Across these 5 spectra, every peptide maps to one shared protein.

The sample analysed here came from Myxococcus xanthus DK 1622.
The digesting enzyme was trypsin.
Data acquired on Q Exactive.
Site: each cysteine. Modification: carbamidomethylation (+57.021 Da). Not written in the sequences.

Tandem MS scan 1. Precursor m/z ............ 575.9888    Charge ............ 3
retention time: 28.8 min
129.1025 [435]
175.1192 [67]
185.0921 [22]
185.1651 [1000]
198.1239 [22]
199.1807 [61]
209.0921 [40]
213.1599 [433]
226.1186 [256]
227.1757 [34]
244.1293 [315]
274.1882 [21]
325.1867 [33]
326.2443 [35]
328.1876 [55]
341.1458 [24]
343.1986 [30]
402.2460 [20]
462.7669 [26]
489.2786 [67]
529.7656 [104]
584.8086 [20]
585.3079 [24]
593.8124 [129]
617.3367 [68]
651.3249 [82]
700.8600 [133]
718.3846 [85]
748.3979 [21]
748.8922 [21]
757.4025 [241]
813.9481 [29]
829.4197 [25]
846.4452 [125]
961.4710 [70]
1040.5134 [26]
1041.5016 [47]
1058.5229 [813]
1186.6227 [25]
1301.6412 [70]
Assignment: VIIVDKPDQTQSQVR
Chance of being right: 0.99
Labelled peaks:
175.1192  y1
274.1882  y2
402.2460  y3
489.2786  y4
617.3367  y5
718.3846  y6
846.4452  y7
961.4710  y8
1058.5229  y9
529.7656  y9^2
1186.6227  y10
593.8124  y10^2
1301.6412  y11
651.3249  y11^2
700.8600  y12^2
757.4025  y13^2
813.9481  y14^2
213.1599  b2
326.2443  b3
829.4197  y7-NH3
1040.5134  y9-H2O
1041.5016  y9-NH3
584.8086  y10-H2O^2
748.3979  y13-H2O^2
748.8922  y13-NH3^2
185.1651  a2
199.1807  int. II-CO
227.1757  int. II
244.1293  int. DK
328.1876  int. IVD
341.1458  int. PDQ
343.1986  int. VDK
585.3079  y10-H2O^2 isotope

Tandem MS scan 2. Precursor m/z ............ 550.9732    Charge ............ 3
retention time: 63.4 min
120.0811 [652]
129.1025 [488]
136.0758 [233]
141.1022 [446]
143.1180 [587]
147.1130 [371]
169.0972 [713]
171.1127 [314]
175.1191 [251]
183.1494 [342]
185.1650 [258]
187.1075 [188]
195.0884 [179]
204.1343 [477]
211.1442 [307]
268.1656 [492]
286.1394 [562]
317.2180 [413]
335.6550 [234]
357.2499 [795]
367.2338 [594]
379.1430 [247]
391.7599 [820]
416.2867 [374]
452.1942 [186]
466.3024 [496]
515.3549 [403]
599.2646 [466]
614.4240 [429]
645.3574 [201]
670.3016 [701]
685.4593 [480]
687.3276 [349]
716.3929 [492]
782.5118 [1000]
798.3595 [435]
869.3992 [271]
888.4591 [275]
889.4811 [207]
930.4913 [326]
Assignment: KYCFAQAPAVVVLGK
Chance of being right: 0.99
Labelled peaks:
147.1130  y1
204.1343  y2
317.2180  y3
416.2867  y4
515.3549  y5
614.4240  y6
685.4593  y7
782.5118  y8
391.7599  y8^2
452.1942  b3
599.2646  b4
670.3016  b5
335.6550  b5^2
798.3595  b6
869.3992  b7
129.1025  y1-H2O
187.1075  y2-NH3
141.1022  int. AP-CO
143.1180  int. AV-CO
169.0972  int. AP
171.1127  int. AV
268.1656  int. PAV
367.2338  int. PAVV
379.1430  int. CFA
466.3024  int. PAVVV
120.0811  F immonium
136.0758  Y immonium

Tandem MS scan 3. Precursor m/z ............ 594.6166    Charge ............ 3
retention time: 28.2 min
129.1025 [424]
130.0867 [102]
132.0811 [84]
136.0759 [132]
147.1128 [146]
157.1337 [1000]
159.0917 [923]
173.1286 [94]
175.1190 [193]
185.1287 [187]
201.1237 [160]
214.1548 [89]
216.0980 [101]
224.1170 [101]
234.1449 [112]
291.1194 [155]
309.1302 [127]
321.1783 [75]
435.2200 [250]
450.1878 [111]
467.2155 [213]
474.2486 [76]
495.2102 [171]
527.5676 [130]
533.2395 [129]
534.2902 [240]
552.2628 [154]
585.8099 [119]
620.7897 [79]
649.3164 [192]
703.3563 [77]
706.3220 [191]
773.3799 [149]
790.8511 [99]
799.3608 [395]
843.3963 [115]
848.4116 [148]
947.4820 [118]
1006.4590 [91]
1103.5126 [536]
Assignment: ALWGNHPYGHDVGGSSK
Chance of being right: 0.99
Labelled peaks:
147.1128  y1
234.1449  y2
321.1783  y3
435.2200  y5
534.2902  y6
649.3164  y7
843.3963  y9
1006.4590  y10
1103.5126  y11
552.2628  y11^2
620.7897  y12^2
706.3220  y14^2
799.3608  y15^2
533.2395  y15^3
185.1287  b2
129.1025  y1-H2O
130.0867  y1-NH3
790.8511  y15-NH3^2
157.1337  a2
309.1302  int. GNH
495.2102  int. WGNH
136.0759  Y immonium
159.0917  W immonium

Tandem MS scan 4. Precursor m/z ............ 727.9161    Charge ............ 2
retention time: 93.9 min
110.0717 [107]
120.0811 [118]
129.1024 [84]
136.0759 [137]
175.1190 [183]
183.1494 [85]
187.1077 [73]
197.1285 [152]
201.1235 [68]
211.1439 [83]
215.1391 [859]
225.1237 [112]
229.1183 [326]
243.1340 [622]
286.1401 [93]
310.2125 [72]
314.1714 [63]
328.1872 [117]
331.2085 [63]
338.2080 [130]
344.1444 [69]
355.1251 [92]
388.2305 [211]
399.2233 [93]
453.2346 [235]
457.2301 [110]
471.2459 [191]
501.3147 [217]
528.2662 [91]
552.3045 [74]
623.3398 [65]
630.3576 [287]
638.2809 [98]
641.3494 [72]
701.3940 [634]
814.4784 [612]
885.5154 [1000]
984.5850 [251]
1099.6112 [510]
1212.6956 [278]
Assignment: EIIDVALAEIGGVR
Chance of being right: 0.99
Labelled peaks:
175.1190  y1
331.2085  y3
388.2305  y4
501.3147  y5
630.3576  y6
701.3940  y7
814.4784  y8
885.5154  y9
984.5850  y10
1099.6112  y11
1212.6956  y12
243.1340  b2
471.2459  b4
641.3494  b6
225.1237  b2-H2O
338.2080  b3-H2O
453.2346  b4-H2O
552.3045  b5-H2O
623.3398  b6-H2O
215.1391  a2
201.1235  int. ID-CO
229.1183  int. ID
286.1401  int. DVA
314.1714  int. LAE
328.1872  int. IDV
399.2233  int. IDVA

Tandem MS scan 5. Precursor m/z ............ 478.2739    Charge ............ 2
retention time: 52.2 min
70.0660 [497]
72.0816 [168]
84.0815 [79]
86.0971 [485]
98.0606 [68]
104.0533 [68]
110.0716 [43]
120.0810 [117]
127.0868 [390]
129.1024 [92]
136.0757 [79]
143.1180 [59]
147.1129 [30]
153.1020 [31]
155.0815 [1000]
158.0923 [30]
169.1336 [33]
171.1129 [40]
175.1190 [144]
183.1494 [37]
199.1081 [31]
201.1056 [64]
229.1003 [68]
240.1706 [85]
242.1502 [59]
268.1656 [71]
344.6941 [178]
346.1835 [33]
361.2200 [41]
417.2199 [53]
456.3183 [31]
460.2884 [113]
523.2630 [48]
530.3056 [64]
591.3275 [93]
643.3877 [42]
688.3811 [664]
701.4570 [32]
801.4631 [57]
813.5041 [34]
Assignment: GPLPMVSVR
Chance of being right: 0.99
Labelled peaks:
175.1190  y1
361.2200  y3
460.2884  y4
591.3275  y5
688.3811  y6
344.6941  y6^2
801.4631  y7
155.0815  b2
268.1656  b3
158.0923  y1-NH3
127.0868  a2
240.1706  a3
201.1056  int. PM-CO
229.1003  int. PM
417.2199  int. MVSV
70.0660  P immonium
72.0816  V immonium
86.0971  L/I immonium
104.0533  M immonium

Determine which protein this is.
Peptidase, M16 (Pitrilysin) family (MXAN_3713, Q1D624).

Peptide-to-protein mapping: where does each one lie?
GPLPMVSVR (65-73), ALWGNHPYGHDVGGSSK (191-207), VIIVDKPDQTQSQVR (276-290), EIIDVALAEIGGVR (361-374), KYCFAQAPAVVVLGK (442-456).

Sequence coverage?
The coverage comes to 70 of 479 residues, or 15%.